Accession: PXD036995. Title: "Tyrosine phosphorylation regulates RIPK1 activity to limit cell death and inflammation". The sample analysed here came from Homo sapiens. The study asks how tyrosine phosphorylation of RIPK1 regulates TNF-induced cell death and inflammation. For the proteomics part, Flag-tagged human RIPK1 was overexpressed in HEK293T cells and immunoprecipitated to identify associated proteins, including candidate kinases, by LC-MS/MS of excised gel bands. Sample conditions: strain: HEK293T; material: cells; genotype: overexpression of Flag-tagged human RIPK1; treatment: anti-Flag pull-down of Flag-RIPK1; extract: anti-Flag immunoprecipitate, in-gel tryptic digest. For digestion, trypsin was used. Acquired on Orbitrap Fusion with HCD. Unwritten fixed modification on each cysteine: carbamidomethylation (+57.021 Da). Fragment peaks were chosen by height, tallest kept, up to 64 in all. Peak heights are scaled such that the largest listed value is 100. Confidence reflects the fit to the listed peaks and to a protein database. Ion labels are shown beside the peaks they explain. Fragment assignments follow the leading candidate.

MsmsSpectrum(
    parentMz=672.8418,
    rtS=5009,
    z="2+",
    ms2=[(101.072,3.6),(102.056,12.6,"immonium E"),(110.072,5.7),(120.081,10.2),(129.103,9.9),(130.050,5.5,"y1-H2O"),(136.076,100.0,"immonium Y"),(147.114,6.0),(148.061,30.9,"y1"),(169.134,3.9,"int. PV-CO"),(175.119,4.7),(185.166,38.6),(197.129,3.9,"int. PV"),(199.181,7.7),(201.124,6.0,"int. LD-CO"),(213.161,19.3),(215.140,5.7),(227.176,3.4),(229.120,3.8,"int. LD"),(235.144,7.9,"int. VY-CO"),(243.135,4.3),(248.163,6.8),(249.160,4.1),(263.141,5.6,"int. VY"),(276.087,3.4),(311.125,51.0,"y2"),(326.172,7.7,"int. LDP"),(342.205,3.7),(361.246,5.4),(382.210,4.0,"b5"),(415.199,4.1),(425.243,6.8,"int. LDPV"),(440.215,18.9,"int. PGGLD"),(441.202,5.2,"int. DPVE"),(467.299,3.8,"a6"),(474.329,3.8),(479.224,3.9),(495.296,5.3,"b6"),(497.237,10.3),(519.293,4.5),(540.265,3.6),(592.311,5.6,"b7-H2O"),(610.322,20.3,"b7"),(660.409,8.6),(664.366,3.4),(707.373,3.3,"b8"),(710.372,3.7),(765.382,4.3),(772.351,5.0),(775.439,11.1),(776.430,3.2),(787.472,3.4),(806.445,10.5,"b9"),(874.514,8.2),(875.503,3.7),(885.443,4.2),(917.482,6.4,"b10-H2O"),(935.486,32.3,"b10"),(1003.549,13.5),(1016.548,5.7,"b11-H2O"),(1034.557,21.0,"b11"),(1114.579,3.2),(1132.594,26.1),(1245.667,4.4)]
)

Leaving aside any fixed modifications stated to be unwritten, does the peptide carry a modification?
Nope.

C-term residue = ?
E, that is, glutamate.

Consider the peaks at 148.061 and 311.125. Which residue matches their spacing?
A difference of 163.064 is observed; it matches tyrosine (Y), residue mass 163.063.

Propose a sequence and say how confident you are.
LGPGGLDPVEVYE
Confidence: high, 99%
Not ruled out: none

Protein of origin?
Hsp90 co-chaperone Cdc37 (CDC37, Q16543), residues 287 to 299.

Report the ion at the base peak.
m/z 136.076 = immonium Y; the immonium ion of tyrosine.

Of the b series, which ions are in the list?
b5, b6, b7, b8, b9, b10 and b11.